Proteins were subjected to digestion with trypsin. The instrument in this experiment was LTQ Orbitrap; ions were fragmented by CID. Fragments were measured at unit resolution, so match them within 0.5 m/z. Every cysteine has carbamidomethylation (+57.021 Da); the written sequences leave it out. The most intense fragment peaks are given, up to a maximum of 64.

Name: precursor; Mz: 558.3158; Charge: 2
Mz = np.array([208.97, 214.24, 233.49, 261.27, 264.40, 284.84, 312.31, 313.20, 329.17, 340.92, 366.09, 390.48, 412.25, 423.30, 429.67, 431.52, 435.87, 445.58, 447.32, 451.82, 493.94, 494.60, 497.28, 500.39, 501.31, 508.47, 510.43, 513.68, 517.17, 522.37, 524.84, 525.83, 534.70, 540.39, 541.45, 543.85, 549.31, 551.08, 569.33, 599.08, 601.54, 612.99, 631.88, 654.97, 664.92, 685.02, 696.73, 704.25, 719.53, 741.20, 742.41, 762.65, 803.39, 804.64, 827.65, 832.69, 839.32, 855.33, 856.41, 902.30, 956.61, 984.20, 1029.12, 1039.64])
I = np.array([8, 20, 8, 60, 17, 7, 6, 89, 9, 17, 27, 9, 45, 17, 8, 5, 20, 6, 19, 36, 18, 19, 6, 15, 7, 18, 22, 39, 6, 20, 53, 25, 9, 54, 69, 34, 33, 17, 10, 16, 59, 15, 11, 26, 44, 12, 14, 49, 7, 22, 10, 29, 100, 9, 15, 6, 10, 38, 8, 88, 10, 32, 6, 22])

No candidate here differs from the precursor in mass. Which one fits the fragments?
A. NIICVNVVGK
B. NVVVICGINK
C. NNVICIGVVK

B, sequence NVVVICGINK. b and y ions matched in the spectrum: 2 for A, 14 for B and 2 for C.

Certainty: near certain, 99%
Marked peaks:
261.27 y2
704.25 y6
803.39 y7
902.30 y8
451.82 y8 2+
214.24 b2
313.20 b3
412.25 b4
855.33 b8
497.28 a5
549.31 parent-H2O 2+
856.41 b8 isotope